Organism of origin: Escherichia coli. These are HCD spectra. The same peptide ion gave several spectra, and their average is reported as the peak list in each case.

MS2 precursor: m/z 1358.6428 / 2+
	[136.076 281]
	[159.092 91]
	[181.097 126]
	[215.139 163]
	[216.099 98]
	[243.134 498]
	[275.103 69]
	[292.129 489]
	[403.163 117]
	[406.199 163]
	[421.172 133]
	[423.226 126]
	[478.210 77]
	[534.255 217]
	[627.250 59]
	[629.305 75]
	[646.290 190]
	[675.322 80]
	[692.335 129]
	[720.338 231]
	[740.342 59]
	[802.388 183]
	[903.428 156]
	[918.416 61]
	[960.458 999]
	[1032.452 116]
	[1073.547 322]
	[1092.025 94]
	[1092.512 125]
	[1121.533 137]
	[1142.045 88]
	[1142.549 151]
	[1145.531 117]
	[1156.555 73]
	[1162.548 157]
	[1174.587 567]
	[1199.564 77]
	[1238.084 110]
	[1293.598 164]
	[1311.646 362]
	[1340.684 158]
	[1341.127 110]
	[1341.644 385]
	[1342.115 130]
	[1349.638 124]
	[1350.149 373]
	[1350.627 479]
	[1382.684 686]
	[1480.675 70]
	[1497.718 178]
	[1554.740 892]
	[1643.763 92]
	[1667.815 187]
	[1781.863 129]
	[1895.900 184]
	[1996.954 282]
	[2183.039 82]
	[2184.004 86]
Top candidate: LEYQWTNNIGDAHTIGTRPDNGML (99%)
Modifications: none
Elemental formula: C117H178N34O39S
Cleavages seen: 18 of 23
Source protein: Outer membrane protein A (ompA, P0A910)
Peak assignments:
y6: 646.290
y7: 802.388
y8: 903.428
y9: 960.458
y10: 1073.547
y11: 1174.587
y12: 1311.646
y13: 1382.684
y14: 1497.718
y15: 1554.740
y16: 1667.815
y17: 1781.863
y18: 1895.900
y19: 1996.954
y20: 2183.039
y20++: 1092.025
b2: 243.134
b3: 406.199
b4: 534.255
b5: 720.338
b9: 1162.548
b14: 1643.763
b20++: 1142.045
y14-NH3: 1480.675
y14-H2O++: 740.342
b7-NH3: 918.416
b8-NH3: 1032.452
b9-NH3: 1145.531
a2: 215.139
a5: 692.335
precursor-H2O++: 1349.638
precursor-NH3++: 1350.149
int. TN: 216.099
int. YQ: 292.129
int. EYQ-H2O: 403.163
int. EYQ: 421.172
int. YQW: 478.210
imm. Y: 136.076
imm. W: 159.092
y20++ M+1: 1092.512
b20++ M+1: 1142.549